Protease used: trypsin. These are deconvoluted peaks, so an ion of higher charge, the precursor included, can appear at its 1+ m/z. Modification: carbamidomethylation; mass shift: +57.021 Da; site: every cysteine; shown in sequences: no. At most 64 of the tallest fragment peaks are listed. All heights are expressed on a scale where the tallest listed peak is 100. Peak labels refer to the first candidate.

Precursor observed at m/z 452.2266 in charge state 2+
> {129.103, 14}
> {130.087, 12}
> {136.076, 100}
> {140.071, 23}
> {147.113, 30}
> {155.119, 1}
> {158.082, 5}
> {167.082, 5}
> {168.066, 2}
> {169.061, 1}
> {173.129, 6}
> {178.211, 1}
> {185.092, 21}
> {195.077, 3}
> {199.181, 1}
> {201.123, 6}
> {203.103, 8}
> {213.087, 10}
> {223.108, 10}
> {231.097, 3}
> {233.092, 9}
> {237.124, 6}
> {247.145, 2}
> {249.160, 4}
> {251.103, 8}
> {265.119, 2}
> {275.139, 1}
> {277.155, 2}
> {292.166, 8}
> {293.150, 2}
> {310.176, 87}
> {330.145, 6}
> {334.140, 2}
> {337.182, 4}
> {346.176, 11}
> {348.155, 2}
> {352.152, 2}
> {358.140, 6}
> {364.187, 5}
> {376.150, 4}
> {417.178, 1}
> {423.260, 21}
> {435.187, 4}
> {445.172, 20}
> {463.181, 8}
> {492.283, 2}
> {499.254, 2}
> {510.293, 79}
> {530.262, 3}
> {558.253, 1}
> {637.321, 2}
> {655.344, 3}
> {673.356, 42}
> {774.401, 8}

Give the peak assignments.
147.113 y1 +K, 310.176 y2 +Y, 423.260 y3 +I, 510.293 y4 +S, 673.356 y5 +Y, 337.182 y5++, 774.401 y6 +T, 231.097 b2 +ET, 129.103 y1-H2O, 130.087 y1-NH3, 292.166 y2-H2O, 293.150 y2-NH3, 492.283 y4-H2O, 655.344 y5-H2O, 213.087 b2-H2O, 376.150 b3-H2O, 463.181 b4-H2O, 203.103 a2, 173.129 int SI-CO, 201.123 int SI, 223.108 int YS-CO, 233.092 int YS-H2O, 237.124 int TY-CO, 249.160 int IY-CO, 251.103 int YS, 265.119 int TY, 277.155 int IY, 334.140 int TYS-H2O, 346.176 int YSI-H2O, 352.152 int TYS, 364.187 int YSI, 136.076 imm. Y

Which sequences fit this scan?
{"ETYSIYK": "confident"}

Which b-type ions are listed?
b2.

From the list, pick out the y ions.
y1, y2, y3, y4, y5 and y6.

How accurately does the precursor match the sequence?
+0.1 ppm, based on a calculated m/z of 452.2266.

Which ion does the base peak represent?
m/z 136.076 = imm. Y; the immonium ion of tyrosine.